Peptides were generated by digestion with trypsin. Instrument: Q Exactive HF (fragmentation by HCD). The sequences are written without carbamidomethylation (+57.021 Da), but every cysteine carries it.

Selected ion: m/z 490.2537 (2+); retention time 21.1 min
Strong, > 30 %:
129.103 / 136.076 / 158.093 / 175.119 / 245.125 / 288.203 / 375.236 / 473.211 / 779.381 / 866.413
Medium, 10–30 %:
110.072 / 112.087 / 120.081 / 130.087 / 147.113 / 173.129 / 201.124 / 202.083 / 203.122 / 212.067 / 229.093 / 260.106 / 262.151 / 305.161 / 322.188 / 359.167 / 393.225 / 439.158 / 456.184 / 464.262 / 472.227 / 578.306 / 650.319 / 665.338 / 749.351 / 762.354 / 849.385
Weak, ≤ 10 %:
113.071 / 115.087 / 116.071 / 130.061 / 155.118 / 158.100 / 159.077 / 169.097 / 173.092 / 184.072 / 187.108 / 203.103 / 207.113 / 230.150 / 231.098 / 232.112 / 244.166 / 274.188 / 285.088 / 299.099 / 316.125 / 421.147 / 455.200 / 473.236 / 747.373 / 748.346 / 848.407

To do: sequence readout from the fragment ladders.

For precursor m/z 490.2537 and charge 2+: neutral mass 978.493 Da.

The y-ion series, read from the C-terminus, with a start of 19.018 (water plus a proton):
y1 175.119: +156.101 = R
y2 322.188: +147.069 = F
y3 393.225: +71.037 = A
y4 464.262: +71.037 = A
y5 578.306: +114.044 = N
y6 665.338: +87.032 = S
y7 779.381: +114.043 = N
y8 866.413: +87.032 = S
The last y ion falls 113.09 short of MH+, which corresponds to L/I

The sequence assigned to this spectrum is LSNSNAAFR, and its computed mass is 978.488 Da. The steps do not tell L from I, so the letters chosen there are not shown by the ladders.

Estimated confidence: 0.99
Assignments:
* 175.119 = y1
* 866.413 = y8
* 779.381 = y7
* 158.093 = y1-17
* 173.129 = a2
* 201.124 = b2
* 665.338 = y6
* 578.306 = y5
* 464.262 = y4
* 120.081 = imm(F)
* 322.188 = y2
* 393.225 = y3
* 849.385 = y8-17
* 762.354 = y7-17
* 305.161 = y2-17
* 112.087 = imm(R-17)
* 316.125 = int(NSN)
* 848.407 = y8-18